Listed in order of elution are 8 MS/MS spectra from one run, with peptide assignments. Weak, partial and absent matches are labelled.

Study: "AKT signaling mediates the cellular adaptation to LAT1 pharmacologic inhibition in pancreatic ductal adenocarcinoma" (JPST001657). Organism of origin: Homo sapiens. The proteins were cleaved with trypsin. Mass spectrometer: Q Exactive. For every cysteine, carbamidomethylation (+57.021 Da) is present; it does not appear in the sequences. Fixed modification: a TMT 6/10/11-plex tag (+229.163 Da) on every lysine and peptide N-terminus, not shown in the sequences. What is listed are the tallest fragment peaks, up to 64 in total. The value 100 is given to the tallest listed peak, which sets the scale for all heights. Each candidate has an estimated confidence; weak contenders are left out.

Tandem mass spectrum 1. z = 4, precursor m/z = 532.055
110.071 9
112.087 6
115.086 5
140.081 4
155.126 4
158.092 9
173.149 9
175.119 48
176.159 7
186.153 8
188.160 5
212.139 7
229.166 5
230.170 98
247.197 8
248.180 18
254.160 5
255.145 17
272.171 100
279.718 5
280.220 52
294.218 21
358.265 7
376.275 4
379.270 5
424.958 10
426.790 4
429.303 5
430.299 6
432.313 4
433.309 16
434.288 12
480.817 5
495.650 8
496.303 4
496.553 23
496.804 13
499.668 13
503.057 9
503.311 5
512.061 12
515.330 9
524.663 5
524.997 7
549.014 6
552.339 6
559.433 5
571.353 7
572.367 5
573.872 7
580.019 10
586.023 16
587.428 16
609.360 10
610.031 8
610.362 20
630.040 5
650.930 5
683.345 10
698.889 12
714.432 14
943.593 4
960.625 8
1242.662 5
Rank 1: KPTSAKPSSTT(ph)PR
ID confidence: fair
Alternative assignments: KPTSAKPS(ph)STTPR [speculative]; KPTSAKPSS(ph)TTPR [speculative]; KPTSAKPSST(ph)TPR [speculative]
Positional isomers that this scan does not fully resolve.
Taxon: Homo sapiens
What each peak is under the best match: y2 at 272.171 | whole tag at 230.170 | y1 at 175.119 | b1++ at 294.218 | y2-NH3 at 255.145 | b1 at 587.428 | int(PTSAK) at 714.432 | b6+++ at 434.288 | y1-NH3 at 158.092 | b8+++ at 495.650 | b9+++ isotope at 524.997 | immonium R-NH3 at 112.087 | y2-H2O at 254.160 | a1 at 559.433 | b9+++ at 524.663 | b6++ at 650.930 | b5 at 943.593

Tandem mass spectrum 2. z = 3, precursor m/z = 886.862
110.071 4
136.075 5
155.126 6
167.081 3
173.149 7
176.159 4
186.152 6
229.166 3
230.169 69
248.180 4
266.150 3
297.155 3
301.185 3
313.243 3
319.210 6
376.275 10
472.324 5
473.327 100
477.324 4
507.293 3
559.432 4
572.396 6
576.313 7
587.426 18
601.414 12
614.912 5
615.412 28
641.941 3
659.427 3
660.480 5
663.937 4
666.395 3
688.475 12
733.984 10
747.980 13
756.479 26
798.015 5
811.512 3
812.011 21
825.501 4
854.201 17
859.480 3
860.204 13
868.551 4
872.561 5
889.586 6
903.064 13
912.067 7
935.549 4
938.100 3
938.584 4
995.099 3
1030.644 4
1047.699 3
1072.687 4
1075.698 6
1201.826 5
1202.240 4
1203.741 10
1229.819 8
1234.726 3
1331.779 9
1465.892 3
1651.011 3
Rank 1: KTPSKPPAQLS(ph)PSVPK
ID confidence: firm
Alternative assignments: none in contention
Elemental formula: C107[13C]16H209N24[15N]4O33P | Calculated mass: 2657.5693 Da | Share of listed intensity explained: 69% | Bond coverage: 13 of 15 | Taxon: Homo sapiens
What each peak is: y2 at 473.327 | whole tag at 230.169 | b5++ at 615.412 | y5 at 756.479 | b9++ at 812.011 | b1 at 587.426 | precursor-H3PO4+++ at 854.201 | b11-H3PO4++ at 903.064 | b8++ at 747.980 | b2 at 688.475 | y1 at 376.275 | y11-H3PO4 at 1331.779 | b5 at 1229.819 | y3 at 572.396 | a5 at 1201.826 | b4 at 872.561 | a2 at 660.480 | y7-H3PO4 at 938.584 | b10++ at 868.551 | a1 at 559.432 | y6-H3PO4 at 825.501 | b6++ at 663.937 | int(PPA) at 266.150 | int(PAQ) at 297.155 | b13-H3PO4++ at 995.099 | int(PPAQL) at 507.293 | y11-H3PO4++ at 666.395 | y4 at 659.427 | y10-H3PO4 at 1234.726

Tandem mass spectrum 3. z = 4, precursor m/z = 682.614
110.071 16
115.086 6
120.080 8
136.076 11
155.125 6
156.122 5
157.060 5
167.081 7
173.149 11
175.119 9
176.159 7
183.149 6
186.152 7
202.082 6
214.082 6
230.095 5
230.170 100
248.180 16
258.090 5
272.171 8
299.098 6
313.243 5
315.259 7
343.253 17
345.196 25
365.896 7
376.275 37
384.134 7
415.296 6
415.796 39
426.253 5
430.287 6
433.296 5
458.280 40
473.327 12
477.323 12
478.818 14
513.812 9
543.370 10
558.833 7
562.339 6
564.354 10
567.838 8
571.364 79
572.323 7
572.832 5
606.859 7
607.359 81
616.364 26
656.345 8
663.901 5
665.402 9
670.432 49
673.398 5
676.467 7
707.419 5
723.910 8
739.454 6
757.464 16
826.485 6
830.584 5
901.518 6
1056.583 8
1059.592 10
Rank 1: DLLVSSGSNNSLPCGS(ph)PKK
ID confidence: firm
Alternative assignments: none in contention
Elemental formula: C105[13C]12H199N27[15N]3O39PS | Calculated mass: 2726.4283 Da | Share of listed intensity explained: 62% | Bond coverage: 9 of 18 | Taxon: Homo sapiens
What each peak is: whole tag at 230.170 | y7-H3PO4++ at 607.359 | b3 at 571.364 | b4 at 670.432 | b2 at 458.280 | y3++ at 415.796 | y1 at 376.275 | b1 at 345.196 | b5 at 757.464 | y5-H3PO4++ at 478.818 | a3 at 543.370 | y7++ at 656.345 | y6-H3PO4++ at 558.833 | int(SN) at 202.082 | b6-H2O at 826.485 | b7 at 901.518 | a2 at 430.287 | b5-H2O at 739.454 | y9-H3PO4++ at 707.419 | int(PC) at 258.090 | y8-H3PO4++ at 663.901 | int(PC-CO) at 230.095 | y3 at 830.584

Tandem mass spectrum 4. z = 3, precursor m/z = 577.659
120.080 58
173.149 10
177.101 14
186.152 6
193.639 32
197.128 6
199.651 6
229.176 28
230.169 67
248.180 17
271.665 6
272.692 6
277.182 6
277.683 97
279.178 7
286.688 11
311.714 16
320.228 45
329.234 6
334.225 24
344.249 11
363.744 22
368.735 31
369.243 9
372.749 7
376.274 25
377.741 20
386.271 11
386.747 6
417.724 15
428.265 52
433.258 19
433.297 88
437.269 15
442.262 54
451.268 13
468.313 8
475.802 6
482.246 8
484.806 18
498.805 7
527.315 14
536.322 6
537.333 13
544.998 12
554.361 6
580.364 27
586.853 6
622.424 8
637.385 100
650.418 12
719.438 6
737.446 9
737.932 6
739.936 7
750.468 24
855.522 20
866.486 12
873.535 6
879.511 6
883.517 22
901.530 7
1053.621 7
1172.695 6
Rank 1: RVS(ph)LSEIGFGK
ID confidence: good
Alternative assignments: none in contention
Elemental formula: C69[13C]8H130N17[15N]2O23P | Calculated mass: 1729.9534 Da | Share of listed intensity explained: 58% | Bond coverage: 7 of 10 | Taxon: Homo sapiens
What each peak is: y4 at 637.385 | b3-H3PO4++ at 277.683 | y2 at 433.297 | whole tag at 230.169 | immonium F at 120.080 | b6-H3PO4++ at 442.262 | b1++ at 193.639 | y3 at 580.364 | y1 at 376.274 | y5 at 750.468 | b4-H3PO4++ at 334.225 | b6-H3PO4 at 883.517 | b5-H3PO4++ at 377.741 | b5-H2O++ at 417.724 | b8-H3PO4++ at 527.315 | precursor-H3PO4+++ at 544.998 | b1 at 386.271 | b6-H2O++ at 482.246 | b2-NH3 at 468.313 | b8-H3PO4 at 1053.621 | b7-H3PO4++ at 498.805 | b3-H3PO4 at 554.361 | y6 at 879.511

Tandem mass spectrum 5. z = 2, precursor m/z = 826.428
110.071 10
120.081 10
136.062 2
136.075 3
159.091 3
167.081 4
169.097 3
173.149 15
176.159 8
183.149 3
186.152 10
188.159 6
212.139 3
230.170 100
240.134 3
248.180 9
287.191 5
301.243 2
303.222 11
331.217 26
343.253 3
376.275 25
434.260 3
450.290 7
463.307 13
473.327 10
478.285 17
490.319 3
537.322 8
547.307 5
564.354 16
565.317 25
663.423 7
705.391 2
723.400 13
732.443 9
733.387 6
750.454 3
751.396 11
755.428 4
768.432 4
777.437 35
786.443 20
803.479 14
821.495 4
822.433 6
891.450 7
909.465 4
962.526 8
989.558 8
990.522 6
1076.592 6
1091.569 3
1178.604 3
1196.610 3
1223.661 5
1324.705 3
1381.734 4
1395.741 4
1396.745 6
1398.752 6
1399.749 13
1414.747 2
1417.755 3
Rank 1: TFSWAS(ph)VTSK
ID confidence: firm
Alternative assignments: none in contention
Elemental formula: C67[13C]8H117N14[15N]2O23P | Calculated mass: 1650.8424 Da | Share of listed intensity explained: 67% | Bond coverage: 9 of 9 | Taxon: Homo sapiens
What each peak is: whole tag at 230.170 | precursor-H3PO4++ at 777.437 | b1 at 331.217 | b3 at 565.317 | y1 at 376.275 | b2 at 478.285 | y3 at 564.354 | y6-H3PO4 at 803.479 | a4 at 723.400 | y2 at 463.307 | a1 at 303.222 | b4 at 751.396 | immonium F at 120.081 | y5-H3PO4 at 732.443 | a3 at 537.322 | y7-H3PO4 at 989.558 | b6-H3PO4 at 891.450 | a2 at 450.290 | y4 at 663.423 | b7-H3PO4 at 990.522 | y8-H3PO4 at 1076.592 | b4-H2O at 733.387 | b5 at 822.433 | b3-H2O at 547.307 | y9-H3PO4 at 1223.661 | immonium W at 159.091 | b8-H3PO4 at 1091.569 | b9-H3PO4 at 1178.604

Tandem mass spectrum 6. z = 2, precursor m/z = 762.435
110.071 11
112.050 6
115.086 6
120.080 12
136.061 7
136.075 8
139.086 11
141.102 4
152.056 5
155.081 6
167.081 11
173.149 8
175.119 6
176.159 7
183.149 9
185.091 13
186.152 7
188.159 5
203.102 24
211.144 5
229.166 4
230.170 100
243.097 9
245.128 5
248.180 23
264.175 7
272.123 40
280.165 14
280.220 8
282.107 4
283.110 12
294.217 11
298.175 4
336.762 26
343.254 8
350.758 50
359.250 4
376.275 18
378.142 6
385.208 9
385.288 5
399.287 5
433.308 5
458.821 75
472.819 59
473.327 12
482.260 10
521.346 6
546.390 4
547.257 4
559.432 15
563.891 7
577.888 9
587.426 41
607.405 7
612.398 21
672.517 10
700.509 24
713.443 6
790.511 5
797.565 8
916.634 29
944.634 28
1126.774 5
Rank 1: KLPFPLS(ph)PS
ID confidence: firm
Alternative assignments: none in contention
Elemental formula: C64[13C]8H117N12[15N]2O19P | Calculated mass: 1522.8566 Da | Share of listed intensity explained: 50% | Bond coverage: 7 of 8 | Taxon: Homo sapiens
What each peak is: whole tag at 230.170 | b4++ at 472.819 | b1 at 587.426 | y3-H3PO4 at 272.123 | a4 at 916.634 | b4 at 944.634 | b2 at 700.509 | y2 at 203.102 | b7-H3PO4++ at 612.398 | a1 at 559.432 | y2-H2O at 185.091 | immonium F at 120.080 | a2 at 672.517 | y5-H3PO4 at 482.260 | b6++ at 577.888 | y4-H3PO4 at 385.208 | b3 at 797.565 | b5++ at 521.346 | precursor-H3PO4++ at 713.443 | int(PLS(ph)) at 378.142

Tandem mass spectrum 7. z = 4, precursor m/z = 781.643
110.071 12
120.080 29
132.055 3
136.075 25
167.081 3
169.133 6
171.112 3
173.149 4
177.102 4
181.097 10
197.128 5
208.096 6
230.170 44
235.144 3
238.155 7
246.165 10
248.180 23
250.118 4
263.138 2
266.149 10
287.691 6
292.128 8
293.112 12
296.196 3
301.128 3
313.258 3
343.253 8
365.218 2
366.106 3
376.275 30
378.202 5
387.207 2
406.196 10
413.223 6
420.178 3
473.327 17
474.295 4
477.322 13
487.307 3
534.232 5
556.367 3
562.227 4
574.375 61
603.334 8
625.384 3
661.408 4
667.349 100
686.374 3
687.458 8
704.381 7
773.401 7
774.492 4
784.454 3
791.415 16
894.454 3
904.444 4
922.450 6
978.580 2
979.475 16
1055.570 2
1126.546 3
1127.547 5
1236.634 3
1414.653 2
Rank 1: LMETSMGFSSNAPTS(ph)PVVYQLPTK
ID confidence: fair
Alternative assignments: LMETSMGFSSNAPT(ph)SPVVYQLPTK [speculative]
Positional isomers that this scan does not fully resolve.
Taxon: Homo sapiens
What each peak is under the best match: y3 at 574.375 | whole tag at 230.170 | y1 at 376.275 | immonium F at 120.080 | immonium Y at 136.075 | b5 at 791.415 | b7 at 979.475 | y2 at 477.322 | b1 at 343.253 | y4 at 687.458 | int(YQ) at 292.128 | b3 at 603.334 | b5-H2O at 773.401 | b4 at 704.381 | int(PV-CO) at 169.133 | b6 at 922.450 | y3++ at 287.691 | int(PV) at 197.128 | b2 at 474.295 | int(PTS(ph)PV) at 562.227 | b6-H2O at 904.444 | int(PTS(ph)) at 366.106 | b8 at 1126.546 | y3-H2O at 556.367 | b4-H2O at 686.374 | int(VY-CO) at 235.144 | a6 at 894.454 | int(PVV) at 296.196 | y6 at 978.580 | b11 at 1414.653 | int(VY) at 263.138

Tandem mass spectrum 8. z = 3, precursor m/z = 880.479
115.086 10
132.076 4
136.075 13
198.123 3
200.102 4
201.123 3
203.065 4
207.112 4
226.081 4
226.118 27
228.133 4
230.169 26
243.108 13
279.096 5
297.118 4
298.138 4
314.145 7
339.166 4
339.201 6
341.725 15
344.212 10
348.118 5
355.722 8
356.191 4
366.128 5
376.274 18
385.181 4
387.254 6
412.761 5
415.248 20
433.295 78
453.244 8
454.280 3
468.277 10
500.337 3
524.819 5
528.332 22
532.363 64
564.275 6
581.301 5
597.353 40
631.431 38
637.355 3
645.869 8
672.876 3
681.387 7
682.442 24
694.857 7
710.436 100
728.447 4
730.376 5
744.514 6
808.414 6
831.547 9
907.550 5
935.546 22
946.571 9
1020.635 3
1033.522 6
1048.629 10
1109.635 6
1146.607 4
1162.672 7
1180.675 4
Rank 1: NAIS(ph)LPQLNQAAYDSLVVGK
ID confidence: firm
Alternative assignments: none in contention
Elemental formula: C109[13C]8H194N27[15N]2O37P | Calculated mass: 2638.4137 Da | Share of listed intensity explained: 81% | Bond coverage: 15 of 19 | Taxon: Homo sapiens
What each peak is: b5-H3PO4 at 710.436 | y2 at 433.295 | y3 at 532.363 | b4-H3PO4 at 597.353 | y4 at 631.431 | int(PQ) at 226.118 | whole tag at 230.169 | b3 at 528.332 | b7-H3PO4 at 935.546 | b2 at 415.248 | y1 at 376.274 | immonium Y at 136.075 | int(NQ) at 243.108 | b1 at 344.212 | b8-H3PO4 at 1048.629 | y6 at 831.547 | y7 at 946.571 | int(PQLN) at 453.244 | y11-H2O++ at 681.387 | int(NQA) at 314.145 | b9-H3PO4 at 1162.672 | y5 at 744.514 | int(LPQ) at 339.201 | b7 at 1033.522 | a2 at 387.254 | y8 at 1109.635 | b5 at 808.414 | int(YDS-H2O) at 348.118 | int(PQLNQ) at 581.301 | int(YDS) at 366.128 | int(YD) at 279.096 | int(LN) at 228.133 | int(QA) at 200.102 | int(DS) at 203.065 | int(QLN) at 356.191 | y9 at 1180.675 | b8 at 1146.607 | int(NQAA) at 385.181 | int(PQ-CO) at 198.123 | int(SL) at 201.123 | a3 at 500.337